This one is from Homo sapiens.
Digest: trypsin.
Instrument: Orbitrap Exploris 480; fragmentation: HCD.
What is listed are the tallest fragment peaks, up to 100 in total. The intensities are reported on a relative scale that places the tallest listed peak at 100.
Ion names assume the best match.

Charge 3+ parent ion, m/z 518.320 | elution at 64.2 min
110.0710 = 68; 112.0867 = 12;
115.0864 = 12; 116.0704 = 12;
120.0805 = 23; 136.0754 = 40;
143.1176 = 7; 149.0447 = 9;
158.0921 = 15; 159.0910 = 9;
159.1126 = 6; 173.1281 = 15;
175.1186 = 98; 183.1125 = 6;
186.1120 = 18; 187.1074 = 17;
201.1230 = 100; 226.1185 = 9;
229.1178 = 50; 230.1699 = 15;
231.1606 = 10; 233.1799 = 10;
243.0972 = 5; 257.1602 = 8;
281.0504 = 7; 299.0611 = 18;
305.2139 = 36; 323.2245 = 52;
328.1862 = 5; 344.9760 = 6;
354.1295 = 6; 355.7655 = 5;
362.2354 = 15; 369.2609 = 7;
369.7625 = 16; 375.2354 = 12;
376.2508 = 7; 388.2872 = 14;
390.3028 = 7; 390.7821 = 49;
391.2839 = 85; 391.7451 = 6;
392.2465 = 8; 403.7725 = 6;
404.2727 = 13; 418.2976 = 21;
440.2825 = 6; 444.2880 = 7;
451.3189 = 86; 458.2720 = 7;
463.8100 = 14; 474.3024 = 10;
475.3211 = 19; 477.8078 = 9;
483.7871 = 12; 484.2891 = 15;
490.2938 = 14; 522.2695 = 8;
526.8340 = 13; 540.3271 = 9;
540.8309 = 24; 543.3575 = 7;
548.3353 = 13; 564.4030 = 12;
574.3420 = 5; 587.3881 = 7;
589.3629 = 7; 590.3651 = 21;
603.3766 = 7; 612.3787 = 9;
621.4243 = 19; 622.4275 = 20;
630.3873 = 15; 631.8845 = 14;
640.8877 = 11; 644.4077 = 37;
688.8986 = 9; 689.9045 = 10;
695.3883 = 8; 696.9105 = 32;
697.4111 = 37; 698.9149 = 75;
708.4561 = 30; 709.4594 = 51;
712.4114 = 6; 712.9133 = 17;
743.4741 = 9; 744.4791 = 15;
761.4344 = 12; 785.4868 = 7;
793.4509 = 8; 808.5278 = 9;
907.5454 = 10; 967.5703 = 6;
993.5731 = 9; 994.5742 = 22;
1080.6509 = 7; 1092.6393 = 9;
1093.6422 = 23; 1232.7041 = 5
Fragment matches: 175.1186 [y_1], 375.2354 [y_3], 474.3024 [y_4], 587.3881 [y_5], 644.4077 [y_6], 743.4741 [y_7], 993.5731 [y_9], 1092.6393 [y_10], 231.1606 [b_1++], 483.7871 [b_6++], 540.3271 [b_7++], 158.0921 [y_1-NH3], 257.1602 [y_2-NH3], 543.3575 [b_2-NH3], 630.3873 [b_3-NH3], 793.4509 [b_4-NH3], 112.0867 [immonium R-NH3], 136.0754 [immonium Y], 305.2139 [cleaved tag]
Proposed sequence: [TMTpro]-RVSYVGLVTVR (prob. 0.99)
Chemical formula: C64[13C]7H122N18[15N]2O18; Theoretical neutral mass: 1551.9422 Da; Matched intensity: 20%; Bonds covered: 8 of 10; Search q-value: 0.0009; Species: Homo sapiens